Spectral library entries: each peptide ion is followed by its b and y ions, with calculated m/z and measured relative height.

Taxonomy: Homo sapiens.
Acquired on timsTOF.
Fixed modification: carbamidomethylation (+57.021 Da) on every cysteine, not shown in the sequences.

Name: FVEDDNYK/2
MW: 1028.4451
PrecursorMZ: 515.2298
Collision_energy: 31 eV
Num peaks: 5
310.176 100 y2
376.187 47 b3
491.214 49 b4
539.246 60 y4
654.273 55 y5

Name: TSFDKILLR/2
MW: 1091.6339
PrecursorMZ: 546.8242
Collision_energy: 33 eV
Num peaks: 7
288.203 43 y2
401.287 81 y3
514.371 100 y4
579.277 46 b5
692.361 48 b6
805.445 59 b7
918.529 43 b8

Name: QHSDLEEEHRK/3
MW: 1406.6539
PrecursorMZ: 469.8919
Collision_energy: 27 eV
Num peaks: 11
266.125 61 b2
303.214 57 y2
440.273 57 y3
470.746 78 y7++
528.259 61 y8++
569.315 62 y4
571.775 100 y9++
581.268 92 b5
640.305 62 y10++
698.358 52 y5
827.401 66 y6

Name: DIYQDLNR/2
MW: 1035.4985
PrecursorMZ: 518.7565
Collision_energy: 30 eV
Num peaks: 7
289.162 18 y2
392.182 34 b3
402.246 33 y3
517.273 62 y4
520.240 20 b4
645.331 65 y5
808.395 100 y6

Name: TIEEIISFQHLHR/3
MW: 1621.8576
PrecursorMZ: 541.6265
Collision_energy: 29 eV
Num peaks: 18
312.178 46 y2
344.182 29 b3
419.228 43 y6++
425.262 19 y3
462.744 100 y7++
519.286 50 y8++
562.321 11 y4
575.828 29 y9++
640.349 35 y10++
656.351 36 b11++
690.379 16 y5
704.870 62 y11++
761.412 62 y12++
837.448 15 y6
924.480 31 y7
1037.564 21 y8
1150.648 22 y9
1279.691 21 y10

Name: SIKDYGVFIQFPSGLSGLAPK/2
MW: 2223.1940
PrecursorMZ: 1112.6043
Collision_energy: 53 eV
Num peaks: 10
444.245 46 b4
572.340 100 y6
607.309 64 b5
763.398 90 b7
829.478 65 y9
926.531 54 y10
1023.551 44 b9
1151.609 63 b10
1201.658 87 y12
1314.742 29 y13

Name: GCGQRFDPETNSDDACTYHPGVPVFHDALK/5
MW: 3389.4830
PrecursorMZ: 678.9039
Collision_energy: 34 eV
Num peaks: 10
658.859 100 y12++
706.309 40 b6
730.388 33 y6
790.915 17 y14++
821.336 85 b7
926.509 49 y8
1047.431 66 b9
1082.599 36 y10
1172.537 35 y21++
1179.652 41 y11

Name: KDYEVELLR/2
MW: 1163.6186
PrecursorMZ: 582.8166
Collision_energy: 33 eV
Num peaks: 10
401.287 67 y3
530.330 100 y4
536.235 36 b4
629.398 58 y5
635.304 35 b5
758.441 85 y6
764.346 50 b6
921.504 55 y7
990.514 33 b8
1036.531 83 y8

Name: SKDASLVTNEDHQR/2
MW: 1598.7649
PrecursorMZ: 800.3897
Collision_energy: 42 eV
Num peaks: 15
331.161 100 b3
440.236 38 y3
489.230 11 b5
555.263 59 y4
602.314 80 b6
684.306 79 y5
701.383 31 b7
802.430 71 b8
899.397 70 y7
998.465 54 y8
1111.549 39 y9
1160.543 80 b11
1198.581 39 y10
1269.618 60 y11
1297.602 52 b12

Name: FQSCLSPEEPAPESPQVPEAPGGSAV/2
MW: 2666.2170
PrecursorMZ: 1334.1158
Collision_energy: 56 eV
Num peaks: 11
487.251 76 y6
558.288 41 y7
636.281 31 b5
723.313 14 b6
784.384 42 y9
883.452 12 y10
949.408 11 b8
1078.451 5 b9
1108.563 100 y12
1246.541 34 b11
1559.668 23 b14